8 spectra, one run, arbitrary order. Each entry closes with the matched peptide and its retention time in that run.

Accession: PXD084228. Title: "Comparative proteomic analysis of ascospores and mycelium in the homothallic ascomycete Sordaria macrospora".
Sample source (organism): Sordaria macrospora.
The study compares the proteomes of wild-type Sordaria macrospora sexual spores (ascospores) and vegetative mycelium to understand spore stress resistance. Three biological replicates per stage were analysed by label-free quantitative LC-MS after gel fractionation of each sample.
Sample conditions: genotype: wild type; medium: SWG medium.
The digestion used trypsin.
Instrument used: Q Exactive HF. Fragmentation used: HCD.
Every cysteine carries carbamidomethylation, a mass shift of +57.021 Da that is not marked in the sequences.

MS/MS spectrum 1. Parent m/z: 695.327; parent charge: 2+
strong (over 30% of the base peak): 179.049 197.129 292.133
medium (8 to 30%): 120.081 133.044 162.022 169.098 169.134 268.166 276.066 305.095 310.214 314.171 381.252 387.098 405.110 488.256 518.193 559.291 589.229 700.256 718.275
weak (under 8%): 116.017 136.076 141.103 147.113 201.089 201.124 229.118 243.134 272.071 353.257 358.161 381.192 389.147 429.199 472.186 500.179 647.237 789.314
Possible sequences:
1. ECDLEAIAPVLC, probability 0.99
Peaks accounted for: 133.044 [imm(C(cam))], 141.103 [internal AP-CO], 169.098 [internal AP], 169.134 [internal PV-CO], 179.049 [y1], 197.129 [internal PV], 201.089 [internal EA], 201.124 [internal DL-CO], 229.118 [internal DL], 243.134 [internal LE], 268.166 [internal APV], 272.071 [b2-H2O], 276.066 [internal CD], 292.133 [y2], 310.214 [internal PVL], 314.171 [internal LEA], 358.161 [internal DLE], 381.252 [internal IAPV], 387.098 [b3-H2O], 389.147 [internal CDL], 405.110 [b3], 429.199 [internal DLEA], 488.256 [y4], 500.179 [b4-H2O], 518.193 [b4], 559.291 [y5], 647.237 [b5], 700.256 [b6-H2O], 718.275 [b6]
RT (min): 74.6

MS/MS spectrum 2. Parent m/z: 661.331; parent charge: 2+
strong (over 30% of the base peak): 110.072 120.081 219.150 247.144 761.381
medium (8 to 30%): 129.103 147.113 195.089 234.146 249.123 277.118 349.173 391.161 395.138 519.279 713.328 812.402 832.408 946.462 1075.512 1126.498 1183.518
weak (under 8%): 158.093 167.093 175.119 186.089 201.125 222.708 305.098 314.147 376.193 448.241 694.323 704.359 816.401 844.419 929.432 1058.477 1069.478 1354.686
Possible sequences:
1. VFENAGGQAVDSK, probability 0.99
Peaks accounted for: 120.081 [imm(F)], 129.103 [y1-H2O], 147.113 [y1], 158.093 [internal NA-CO], 186.089 [internal NA], 219.150 [a2], 234.146 [y2], 247.144 [b2], 249.123 [internal FE-CO], 277.118 [internal FE], 314.147 [internal AGGQ], 349.173 [y3], 391.161 [internal FEN], 448.241 [y4], 519.279 [y5], 704.359 [y7], 761.381 [y8], 929.432 [y10-NH3], 946.462 [y10], 1058.477 [y11-NH3], 1075.512 [y11]
RT (min): 17.4

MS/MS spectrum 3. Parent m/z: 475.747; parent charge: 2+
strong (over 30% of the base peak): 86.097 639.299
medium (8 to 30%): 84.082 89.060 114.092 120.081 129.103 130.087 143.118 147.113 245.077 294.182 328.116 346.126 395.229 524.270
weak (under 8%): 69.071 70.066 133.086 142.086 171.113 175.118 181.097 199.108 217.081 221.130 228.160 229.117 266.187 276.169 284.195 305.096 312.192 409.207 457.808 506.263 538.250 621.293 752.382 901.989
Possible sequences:
1. (fo)-LGLDETFK, probability 0.85
Peaks accounted for: 84.082 [imm(K-NH3)], 86.097 [imm(L/I)], 114.092 [a1], 120.081 [imm(F)], 129.103 [y1-H2O], 130.087 [y1-NH3], 142.086 [b1], 147.113 [y1], 171.113 [a2], 181.097 [b2-H2O], 199.108 [b2], 217.081 [internal DE-CO], 229.117 [internal LD], 245.077 [internal DE], 276.169 [y2-H2O], 284.195 [a3], 294.182 [y2], 312.192 [b3], 328.116 [internal DET-H2O], 346.126 [internal DET], 395.229 [y3], 409.207 [b4-H2O], 506.263 [y4-H2O], 524.270 [y4], 538.250 [b5-H2O], 621.293 [y5-H2O], 639.299 [y5], 752.382 [y6]
RT (min): 60.5

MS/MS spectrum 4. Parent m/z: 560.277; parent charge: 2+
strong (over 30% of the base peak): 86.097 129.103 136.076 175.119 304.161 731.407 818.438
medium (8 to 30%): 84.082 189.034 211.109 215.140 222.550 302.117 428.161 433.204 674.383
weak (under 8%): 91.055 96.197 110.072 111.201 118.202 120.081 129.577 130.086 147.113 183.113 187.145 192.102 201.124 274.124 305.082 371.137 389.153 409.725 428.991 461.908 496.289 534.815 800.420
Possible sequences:
1. (fo)-CLSGIKEER, probability 0.90
Peaks accounted for: 84.082 [imm(K-NH3)], 86.097 [imm(L/I)], 175.119 [y1], 183.113 [internal LS-H2O], 189.034 [b1], 201.124 [internal LS], 274.124 [a2], 302.117 [b2], 304.161 [y2], 371.137 [b3-H2O], 389.153 [b3], 409.725 [y7++], 428.161 [b4-H2O], 433.204 [y3], 674.383 [y5], 731.407 [y6], 800.420 [y7-H2O], 818.438 [y7]
RT (min): 20.7

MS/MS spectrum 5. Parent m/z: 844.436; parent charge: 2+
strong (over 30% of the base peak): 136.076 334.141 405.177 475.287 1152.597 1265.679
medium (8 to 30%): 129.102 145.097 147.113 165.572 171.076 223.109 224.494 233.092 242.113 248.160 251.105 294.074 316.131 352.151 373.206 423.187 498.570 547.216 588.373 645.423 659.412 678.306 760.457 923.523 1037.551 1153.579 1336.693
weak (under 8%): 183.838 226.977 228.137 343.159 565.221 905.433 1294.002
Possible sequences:
1. YSTAIN(deam)NYTALNLTK, probability 0.85
2. YSTAINN(deam)YTALNLTK, probability 0.15
Peaks accounted for (top candidate): 129.102 [y1-H2O], 136.076 [imm(Y)], 147.113 [y1], 223.109 [a2], 233.092 [b2-H2O], 248.160 [y2], 251.105 [b2], 334.141 [b3-H2O], 343.159 [internal IN(deam)N], 352.151 [b3], 373.206 [internal STAI], 405.177 [b4-H2O], 423.187 [b4], 475.287 [y4], 588.373 [y5], 659.412 [y6], 760.457 [y7], 923.523 [y8], 1037.551 [y9], 1152.597 [y10], 1265.679 [y11], 1336.693 [y12]
RT (min): 46.5

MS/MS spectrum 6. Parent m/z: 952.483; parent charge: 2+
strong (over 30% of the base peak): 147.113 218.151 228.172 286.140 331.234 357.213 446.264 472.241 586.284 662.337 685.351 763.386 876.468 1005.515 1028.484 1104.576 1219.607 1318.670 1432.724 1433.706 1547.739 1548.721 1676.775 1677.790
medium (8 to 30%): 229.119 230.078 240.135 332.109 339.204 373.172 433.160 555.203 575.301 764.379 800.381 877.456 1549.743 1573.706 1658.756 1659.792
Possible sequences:
1. VKEN(deam)NVDVELTSEDLAK, probability 0.85
2. VKENN(deam)VDVELTSEDLAK, probability 0.10
Peaks accounted for (top candidate): 147.113 [y1], 218.151 [y2], 228.172 [b2], 229.119 [internal VE], 230.078 [internal N(deam)N], 331.234 [y3], 332.109 [internal SED], 339.204 [b3-H2O], 357.213 [b3], 373.172 [internal KEN(deam)], 433.160 [internal TSED], 446.264 [y4], 472.241 [b4], 575.301 [y5], 586.284 [b5], 662.337 [y6], 685.351 [b6], 763.386 [y7], 800.381 [b7], 876.468 [y8], 1005.515 [y9], 1028.484 [b9], 1104.576 [y10], 1219.607 [y11], 1318.670 [y12], 1432.724 [y13], 1547.739 [y14], 1573.706 [b14], 1658.756 [y15-H2O], 1659.792 [y15-NH3], 1676.775 [y15], 1677.790 [y15 M+1]
RT (min): 34.1

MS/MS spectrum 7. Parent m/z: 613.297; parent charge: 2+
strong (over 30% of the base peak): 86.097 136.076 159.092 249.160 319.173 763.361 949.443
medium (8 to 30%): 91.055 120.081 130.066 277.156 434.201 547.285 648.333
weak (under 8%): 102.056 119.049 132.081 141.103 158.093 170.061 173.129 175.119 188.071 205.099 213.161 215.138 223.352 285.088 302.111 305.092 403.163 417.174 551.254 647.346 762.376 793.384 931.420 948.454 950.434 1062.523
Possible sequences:
1. YLWDTLN(deam)SGR, probability 0.99
Peaks accounted for: 86.097 [imm(L/I)], 136.076 [imm(Y)], 158.093 [y1-NH3], 159.092 [imm(W)], 175.119 [y1], 215.138 [internal TL], 249.160 [a2], 277.156 [b2], 319.173 [y3], 403.163 [internal WDT], 417.174 [y4-NH3], 434.201 [y4], 547.285 [y5], 648.333 [y6], 763.361 [y7], 931.420 [y8-H2O], 949.443 [y8], 1062.523 [y9]
RT (min): 52.4

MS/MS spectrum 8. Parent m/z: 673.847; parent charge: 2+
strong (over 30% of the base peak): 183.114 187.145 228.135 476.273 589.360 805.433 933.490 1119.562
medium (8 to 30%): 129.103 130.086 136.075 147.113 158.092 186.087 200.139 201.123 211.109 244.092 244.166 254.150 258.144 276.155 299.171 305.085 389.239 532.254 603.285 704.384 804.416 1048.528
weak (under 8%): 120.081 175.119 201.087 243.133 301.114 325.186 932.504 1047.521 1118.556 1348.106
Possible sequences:
1. LNADGATN(deam)LSLEK, probability 0.99
Peaks accounted for: 129.103 [y1-H2O], 130.086 [y1-NH3], 147.113 [y1], 158.092 [internal NA-CO], 183.114 [internal LS-H2O], 186.087 [internal NA], 200.139 [a2], 201.123 [internal LS], 211.109 [b2-NH3], 228.135 [b2], 243.133 [internal LE], 244.092 [internal ADG], 258.144 [y2-H2O], 276.155 [y2], 299.171 [b3], 301.114 [internal NAD], 389.239 [y3], 476.273 [y4], 589.360 [y5], 704.384 [y6], 805.433 [y7], 933.490 [y9], 1048.528 [y10], 1119.562 [y11]
RT (min): 30.0